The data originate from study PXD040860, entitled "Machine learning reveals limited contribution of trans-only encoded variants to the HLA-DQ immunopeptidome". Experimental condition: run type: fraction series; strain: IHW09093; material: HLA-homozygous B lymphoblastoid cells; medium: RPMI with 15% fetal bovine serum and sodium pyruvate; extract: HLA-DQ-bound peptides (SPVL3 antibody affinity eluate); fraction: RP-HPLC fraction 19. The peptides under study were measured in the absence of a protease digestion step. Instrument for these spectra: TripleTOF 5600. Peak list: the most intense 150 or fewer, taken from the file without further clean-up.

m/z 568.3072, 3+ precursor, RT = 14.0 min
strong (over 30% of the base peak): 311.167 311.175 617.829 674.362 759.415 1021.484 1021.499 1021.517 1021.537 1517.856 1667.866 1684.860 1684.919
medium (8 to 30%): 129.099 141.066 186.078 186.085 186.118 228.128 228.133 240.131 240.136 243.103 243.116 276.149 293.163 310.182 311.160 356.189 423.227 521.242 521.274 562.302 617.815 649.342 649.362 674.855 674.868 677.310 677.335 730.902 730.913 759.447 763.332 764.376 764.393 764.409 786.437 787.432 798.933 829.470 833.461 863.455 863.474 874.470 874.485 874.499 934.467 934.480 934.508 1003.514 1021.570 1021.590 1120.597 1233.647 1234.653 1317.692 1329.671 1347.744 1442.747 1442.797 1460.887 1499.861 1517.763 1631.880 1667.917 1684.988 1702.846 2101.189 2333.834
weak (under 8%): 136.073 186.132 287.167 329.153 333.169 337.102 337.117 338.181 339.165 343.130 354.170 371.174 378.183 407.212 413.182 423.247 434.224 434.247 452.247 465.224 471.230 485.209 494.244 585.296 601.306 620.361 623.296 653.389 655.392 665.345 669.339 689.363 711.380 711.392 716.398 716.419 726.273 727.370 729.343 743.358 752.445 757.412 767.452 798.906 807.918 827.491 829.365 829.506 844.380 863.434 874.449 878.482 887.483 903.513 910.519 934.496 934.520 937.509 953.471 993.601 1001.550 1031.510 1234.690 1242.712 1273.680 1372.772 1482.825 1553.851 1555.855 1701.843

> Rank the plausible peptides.
ANGILNVSAVDKSTGKE [near certain, 99%]

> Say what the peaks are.
y2+ (276.15); y3+ (333.17); y4+ (434.22); y5+ (521.24); y6+ (649.34); y7+ (764.38); y8+ (863.46); y9+ (934.48); y10+ (1021.52); y11+ (1120.60); y12++ (617.82); y13+ (1347.74); y13++ (674.36); y14++ (730.90); y15+ (1517.86); y15++ (759.42); y16+ (1631.88); b2+ (186.09); b3+ (243.10); b4+ (356.19); b16+ (1555.86); y8-H2O++ (423.23); y10-H2O+ (1003.51); y13-H2O+ (1329.67); y14-H2O+ (1442.80); y15-H2O+ (1499.86); y16-NH3++ (807.92); b4-H2O+ (338.18); b4-NH3+ (339.17); b5-NH3+ (452.25); b7-NH3+ (665.35); b14-NH3++ (677.34); p-H2O+++ (562.30); int TGK (287.17); y13++ isotope (674.86); y13++ isotope (674.87)

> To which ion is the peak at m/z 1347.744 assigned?
m/z 1347.744 = y13+; the last 13 residues (LNVSAVDKSTGKE), charge 1+.

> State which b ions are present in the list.
b2, b3, b4 and b16.